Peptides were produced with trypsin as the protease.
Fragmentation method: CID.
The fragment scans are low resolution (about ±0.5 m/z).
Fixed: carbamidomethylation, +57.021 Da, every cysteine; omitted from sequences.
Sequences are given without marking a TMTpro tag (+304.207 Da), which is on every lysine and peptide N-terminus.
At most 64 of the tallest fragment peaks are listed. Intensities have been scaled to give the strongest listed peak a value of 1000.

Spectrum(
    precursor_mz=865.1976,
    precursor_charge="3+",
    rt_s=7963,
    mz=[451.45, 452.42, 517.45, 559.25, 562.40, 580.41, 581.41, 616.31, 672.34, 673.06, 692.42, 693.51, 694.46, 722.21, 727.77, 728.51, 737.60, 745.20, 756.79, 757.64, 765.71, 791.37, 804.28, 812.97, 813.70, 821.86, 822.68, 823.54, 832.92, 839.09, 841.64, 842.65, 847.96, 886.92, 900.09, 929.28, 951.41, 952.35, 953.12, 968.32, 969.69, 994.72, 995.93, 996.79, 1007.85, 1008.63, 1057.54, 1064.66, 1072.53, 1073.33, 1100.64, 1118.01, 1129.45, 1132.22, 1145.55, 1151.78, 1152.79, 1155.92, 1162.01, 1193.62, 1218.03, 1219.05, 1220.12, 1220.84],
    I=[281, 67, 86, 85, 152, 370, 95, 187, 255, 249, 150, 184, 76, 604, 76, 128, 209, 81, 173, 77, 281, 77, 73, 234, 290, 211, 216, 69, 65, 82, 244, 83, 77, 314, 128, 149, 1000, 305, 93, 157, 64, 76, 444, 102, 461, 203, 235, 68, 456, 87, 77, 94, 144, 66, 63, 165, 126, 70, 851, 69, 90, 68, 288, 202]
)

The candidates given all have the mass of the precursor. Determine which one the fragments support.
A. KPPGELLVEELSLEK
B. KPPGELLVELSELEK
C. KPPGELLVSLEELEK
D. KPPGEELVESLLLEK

Answer: C

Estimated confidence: 0.99
Fragment matches:
mz,ion
451.45,y1
580.41,y2
693.51,y3
1064.66,y6
1151.78,y7
929.28,y14(2+)
737.60,b1
722.21,b8(2+)
765.71,b9(2+)
886.92,b11(2+)
951.41,b12(2+)
1007.85,b13(2+)
1072.53,b14(2+)
562.40,y2-H2O
1100.64,b5-NH3
756.79,b9-H2O(2+)
452.42,y1 13C
581.41,y2 13C
694.46,y3 13C
1152.79,y7 13C